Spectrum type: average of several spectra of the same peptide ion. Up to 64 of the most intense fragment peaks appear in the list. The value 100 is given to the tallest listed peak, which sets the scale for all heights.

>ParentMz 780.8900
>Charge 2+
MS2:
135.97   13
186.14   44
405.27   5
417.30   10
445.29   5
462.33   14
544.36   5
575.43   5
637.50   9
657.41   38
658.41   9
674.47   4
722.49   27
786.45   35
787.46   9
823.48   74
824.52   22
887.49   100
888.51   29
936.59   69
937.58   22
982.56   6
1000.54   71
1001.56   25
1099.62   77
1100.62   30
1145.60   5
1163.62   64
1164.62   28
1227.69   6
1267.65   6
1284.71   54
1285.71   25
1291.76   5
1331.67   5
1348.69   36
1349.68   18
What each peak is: y5 (657.41) | y6 +E (786.45) | y7 +T (887.49) | y8 +L (1000.54) | y9 +Y (1163.62) | y10 +Q (1291.76) | y11 +G (1348.69) | b6 (674.47) | b11 (1285.71) | y8-H2O (982.56) | y9-H2O (1145.60) | y10-H2O++ (637.50) | y11-NH3 (1331.67) | y12-H2O++ (722.49) | b5-NH3 (544.36) | b11-H2O (1267.65) | y5 isotope (658.41) | y6 isotope (787.46) | y7 isotope (888.51) | y8 isotope (1001.56) | y9 isotope (1164.62) | y11 isotope (1349.68)
ID: VLGQYLTEFM(ox)STR, 99%
Cleavages seen: 8 of 12; Residues the ladder does not order: V1-L2, F9-S11, T12-R13

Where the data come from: The sample under study is from Zea mays. Dissociation method: HCD. Fragment m/z values are accurate only to about 0.5.